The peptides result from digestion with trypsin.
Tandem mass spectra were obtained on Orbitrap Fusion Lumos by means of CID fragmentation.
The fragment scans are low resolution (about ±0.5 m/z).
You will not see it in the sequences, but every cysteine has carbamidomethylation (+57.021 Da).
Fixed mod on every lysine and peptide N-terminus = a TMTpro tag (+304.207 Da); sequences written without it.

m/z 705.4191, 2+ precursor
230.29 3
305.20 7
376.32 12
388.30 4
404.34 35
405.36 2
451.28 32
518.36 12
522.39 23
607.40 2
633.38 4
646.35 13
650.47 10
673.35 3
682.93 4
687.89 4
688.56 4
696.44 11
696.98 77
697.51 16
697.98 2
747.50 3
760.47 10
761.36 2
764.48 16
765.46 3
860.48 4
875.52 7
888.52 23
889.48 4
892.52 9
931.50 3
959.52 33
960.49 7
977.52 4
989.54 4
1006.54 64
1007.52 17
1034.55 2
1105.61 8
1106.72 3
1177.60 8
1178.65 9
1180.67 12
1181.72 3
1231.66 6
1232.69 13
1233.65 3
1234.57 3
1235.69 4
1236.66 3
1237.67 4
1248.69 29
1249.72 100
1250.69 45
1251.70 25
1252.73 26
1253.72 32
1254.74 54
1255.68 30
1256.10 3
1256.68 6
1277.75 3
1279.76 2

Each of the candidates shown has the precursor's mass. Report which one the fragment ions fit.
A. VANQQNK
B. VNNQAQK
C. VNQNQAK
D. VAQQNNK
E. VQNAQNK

Answer: C, VNQNQAK.

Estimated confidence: very high
Peak assignments: 1006.54 y6, 404.34 b1, 959.52 b6, 451.28 y1, 888.52 b5, 522.39 y2, 1007.52 y6+i, 764.48 y4, 646.35 b3, 518.36 b2, 376.32 a1, 696.44 precursor-18^2, 760.47 b4, 650.47 y3, 892.52 y5, 875.52 y5-17, 960.49 b6+i, 889.48 b5+i, 633.38 y3-17, 989.54 y6-17, 860.48 a5, 931.50 a6, 747.50 y4-17, 765.46 y4+i, 761.36 b4+i, 405.36 b1+i